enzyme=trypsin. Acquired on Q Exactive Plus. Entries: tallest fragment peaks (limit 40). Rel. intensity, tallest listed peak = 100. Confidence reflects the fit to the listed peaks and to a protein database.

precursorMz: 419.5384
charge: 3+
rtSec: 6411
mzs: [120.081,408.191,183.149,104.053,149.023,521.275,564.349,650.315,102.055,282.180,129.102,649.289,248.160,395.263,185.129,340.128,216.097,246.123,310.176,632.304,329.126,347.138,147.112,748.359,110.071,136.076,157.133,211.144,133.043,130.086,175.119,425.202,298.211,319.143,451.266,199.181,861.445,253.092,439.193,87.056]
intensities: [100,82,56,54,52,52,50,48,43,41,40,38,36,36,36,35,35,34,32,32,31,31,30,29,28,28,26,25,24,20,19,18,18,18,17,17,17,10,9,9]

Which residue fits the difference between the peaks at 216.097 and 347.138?
The separation is 131.041, consistent with methionine (M) at residue mass 131.040.

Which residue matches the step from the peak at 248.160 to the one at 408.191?
Difference 160.031, in line with cysteine (C) with carbamidomethylation (residue mass 160.031).

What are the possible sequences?
1. NTMFLEIC(cam)TK (0.99)

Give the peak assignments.
a1 (87.056); imm. E (102.055); imm. M (104.053); imm. F (120.081); y1-H2O (129.102); y1-NH3 (130.086); imm. C(cam) (133.043); y1 (147.112); b2 (216.097); y2 (248.160); a3 (319.143); b3-H2O (329.126); b3 (347.138); y3 (408.191); y4 (521.275); y5-H2O (632.304); y5 (650.315)